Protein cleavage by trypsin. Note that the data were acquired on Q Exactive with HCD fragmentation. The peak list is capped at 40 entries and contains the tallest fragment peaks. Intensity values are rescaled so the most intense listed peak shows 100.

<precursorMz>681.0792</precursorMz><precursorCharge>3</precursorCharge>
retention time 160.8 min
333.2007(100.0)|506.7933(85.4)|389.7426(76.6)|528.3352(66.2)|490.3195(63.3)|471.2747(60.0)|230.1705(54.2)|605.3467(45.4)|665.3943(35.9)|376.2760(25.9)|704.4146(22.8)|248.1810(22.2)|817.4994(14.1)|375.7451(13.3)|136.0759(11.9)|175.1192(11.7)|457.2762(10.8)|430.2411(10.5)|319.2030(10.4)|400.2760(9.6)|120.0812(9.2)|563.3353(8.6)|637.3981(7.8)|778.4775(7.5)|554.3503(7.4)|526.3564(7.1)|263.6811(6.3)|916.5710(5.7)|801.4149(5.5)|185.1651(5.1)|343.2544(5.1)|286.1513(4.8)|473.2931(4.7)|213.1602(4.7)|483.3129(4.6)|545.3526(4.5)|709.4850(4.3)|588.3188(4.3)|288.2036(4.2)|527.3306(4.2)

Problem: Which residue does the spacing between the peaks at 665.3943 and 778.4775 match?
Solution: The two peaks differ by 113.0832; this matches leucine or isoleucine (L/I), residue mass 113.0841.

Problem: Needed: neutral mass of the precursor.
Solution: That works out to 2040.216 Da: (m/z − 1.00728) × 3.

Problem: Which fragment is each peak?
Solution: y1 (376.2760), y2 (490.3195), y3 (605.3467), y4 (704.4146), y5 (817.4994), y6 (916.5710), b2 (400.2760), b3 (528.3352), b4 (665.3943), b4 2+ (333.2007), b5 (778.4775), b5 2+ (389.7426), b6 2+ (471.2747), b7 2+ (506.7933), b8 2+ (563.3353), y2-NH3 (473.2931), y3-NH3 (588.3188), a4 (637.3981), internal-LV-CO (185.1651), internal-LV (213.1602), Imm-Y (136.0759), intact tag (230.1705)

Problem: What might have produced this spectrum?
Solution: [TMT6plex]-GLQHLYALVLVN[Deamidated]NK[TMT6plex] [0.99]

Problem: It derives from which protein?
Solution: Biglycan (BGN, P21810), residues 112 to 125.